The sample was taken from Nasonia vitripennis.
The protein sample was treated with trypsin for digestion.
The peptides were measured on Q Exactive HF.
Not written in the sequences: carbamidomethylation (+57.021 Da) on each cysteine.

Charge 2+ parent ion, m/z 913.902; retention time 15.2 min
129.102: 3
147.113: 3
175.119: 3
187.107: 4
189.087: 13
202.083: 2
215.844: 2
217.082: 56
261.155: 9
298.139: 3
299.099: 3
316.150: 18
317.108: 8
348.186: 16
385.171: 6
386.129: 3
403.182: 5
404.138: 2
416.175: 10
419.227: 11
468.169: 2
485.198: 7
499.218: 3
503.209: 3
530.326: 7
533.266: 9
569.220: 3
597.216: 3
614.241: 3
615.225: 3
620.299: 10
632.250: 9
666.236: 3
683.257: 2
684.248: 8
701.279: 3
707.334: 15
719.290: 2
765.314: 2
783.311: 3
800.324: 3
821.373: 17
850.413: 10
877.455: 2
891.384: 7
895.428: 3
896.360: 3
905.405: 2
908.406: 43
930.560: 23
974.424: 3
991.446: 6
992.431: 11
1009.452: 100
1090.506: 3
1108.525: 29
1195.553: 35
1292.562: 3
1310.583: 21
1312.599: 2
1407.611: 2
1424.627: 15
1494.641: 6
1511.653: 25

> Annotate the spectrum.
{"y1": 147.113, "y2": 261.155, "y3": 348.186, "y4": 419.227, "y5": 533.266, "y6": 620.299, "y7": 707.334, "y8": 821.373, "y9": 908.406, "y10": 1009.452, "y11": 1108.525, "y12": 1195.553, "y13": 1310.583, "y14": 1424.627, "y15": 1511.653, "b2": 217.082, "b3": 316.150, "b4": 403.182, "b6": 632.250, "b7": 719.290, "y1-H2O": 129.102, "y9-NH3": 891.384, "y10-H2O": 991.446, "y10-NH3": 992.431, "y11-H2O": 1090.506, "y13-H2O": 1292.562, "y14-NH3": 1407.611, "y15-NH3": 1494.641, "b3-H2O": 298.139, "b4-H2O": 385.171, "b5-H2O": 499.218, "b6-H2O": 614.241, "b6-NH3": 615.225, "b7-H2O": 701.279, "a2": 189.087, "internal-VS": 187.107, "internal-SN": 202.083, "internal-SND-H2O": 299.099, "internal-SND": 317.108, "internal-SNDS": 404.138, "internal-VSND": 416.175}

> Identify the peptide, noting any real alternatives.
1) SEVSNDSVTSNSSNASNK - 99%

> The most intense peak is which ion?
Peak at m/z 1009.452, assigned y10: the last 10 residues (TSNSSNASNK), charge 1+.

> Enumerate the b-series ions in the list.
b2, b3, b4, b6 and b7.

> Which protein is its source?
SAFB-like transcription modulator (A0A7M7Q293), residues 295 to 312; number of other genes with the same peptide: 7.

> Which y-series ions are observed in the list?
y1, y2, y3, y4, y5, y6, y7, y8, y9, y10, y11, y12, y13, y14 and y15.